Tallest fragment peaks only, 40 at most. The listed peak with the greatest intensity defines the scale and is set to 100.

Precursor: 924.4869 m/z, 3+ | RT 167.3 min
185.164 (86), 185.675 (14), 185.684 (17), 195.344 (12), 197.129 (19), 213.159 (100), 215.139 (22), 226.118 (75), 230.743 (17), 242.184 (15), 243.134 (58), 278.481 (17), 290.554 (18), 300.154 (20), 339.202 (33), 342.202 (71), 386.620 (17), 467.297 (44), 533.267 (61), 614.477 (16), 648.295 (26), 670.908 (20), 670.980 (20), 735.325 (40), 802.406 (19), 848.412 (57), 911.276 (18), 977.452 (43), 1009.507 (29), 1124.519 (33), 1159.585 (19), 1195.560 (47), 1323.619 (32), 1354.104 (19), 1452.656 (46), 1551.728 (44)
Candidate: VLEIEGLPQLKVEQAFELSDASAER (0.99)
Elemental formula: C122H199N31O42 | Precursor mass error: -0.0 ppm | Backbone bonds with an ion: 13 of 24 | Order not fixed by the main ion series: V1-L2, I4-L7, P8-K11, A21-R25
Explained peaks: 213.159 is b2, 185.164 is a2, 226.118 is int(PQ), 342.202 is b3, 533.267 is y5, 243.134 is int(LE), 848.412 is y8, 1195.560 is y11, 1452.656 is y13, 467.297 is int(PQLK), 1551.728 is y14, 977.452 is y9, 735.325 is y7, 339.202 is int(LPQ), 1124.519 is y10, 1323.619 is y12, 1009.507 is y18++, 648.295 is y6, 215.139 is int(LE-CO), 300.154 is int(IEG), 242.184 is int(LK)

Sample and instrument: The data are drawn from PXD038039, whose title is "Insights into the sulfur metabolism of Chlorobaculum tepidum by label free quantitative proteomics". Sample from Chlorobaculum tepidum TLS. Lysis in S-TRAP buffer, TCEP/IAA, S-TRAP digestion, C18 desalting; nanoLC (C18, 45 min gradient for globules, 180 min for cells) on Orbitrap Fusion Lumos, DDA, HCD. Conditions of this sample: material: whole cell lysate; time: 20 hours post incubation. Digestion enzyme: trypsin. Spectra were acquired by HCD fragmentation.